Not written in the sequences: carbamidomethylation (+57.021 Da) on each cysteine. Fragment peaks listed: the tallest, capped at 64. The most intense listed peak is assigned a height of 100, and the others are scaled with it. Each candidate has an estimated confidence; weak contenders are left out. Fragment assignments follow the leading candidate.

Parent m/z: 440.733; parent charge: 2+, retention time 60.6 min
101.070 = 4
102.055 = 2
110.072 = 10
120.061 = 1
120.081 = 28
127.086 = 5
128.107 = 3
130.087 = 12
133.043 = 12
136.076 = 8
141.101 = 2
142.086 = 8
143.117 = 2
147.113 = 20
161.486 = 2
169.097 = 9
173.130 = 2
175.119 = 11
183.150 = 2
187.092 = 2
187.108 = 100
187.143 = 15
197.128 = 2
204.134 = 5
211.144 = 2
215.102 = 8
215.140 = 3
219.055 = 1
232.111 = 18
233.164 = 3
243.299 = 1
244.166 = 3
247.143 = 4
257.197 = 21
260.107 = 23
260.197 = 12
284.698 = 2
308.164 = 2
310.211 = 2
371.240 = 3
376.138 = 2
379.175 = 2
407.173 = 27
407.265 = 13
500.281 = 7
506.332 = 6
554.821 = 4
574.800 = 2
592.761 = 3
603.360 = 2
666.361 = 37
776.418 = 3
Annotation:
147.113	y1
260.197	y2
407.265	y3
506.332	y4
666.361	y5
215.102	b2
130.087	y1-NH3
187.108	a2
232.111	int. VC-CO
247.143	int. VF
260.107	int. VC
407.173	int. CVF
120.081	imm F
133.043	imm C(cam)
Candidate: DVCVFLK
Estimated probability: 0.98
Modified residues: only the fixed ones
Chemical formula: C40H65N9O11S
Matched intensity: 66%
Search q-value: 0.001
Observed mass: 879.451 Da
Residues whose order the peaks leave open: D1-V2

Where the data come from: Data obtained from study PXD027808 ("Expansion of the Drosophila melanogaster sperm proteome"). Organism(s): Drosophila melanogaster. Proteomic analysis of sperm isolated from seminal vesicles of Drosophila melanogaster males to expand the sperm proteome. Sperm came from 7-day-old virgin and mated males, about 300 males pooled per replicate, with two biological replicates per condition planned. Recorded for this sample: strain: w1118; material: sperm from seminal vesicles; time: 7 days old; medium: cornmeal medium. Digested with trypsin. Acquired on Q Exactive.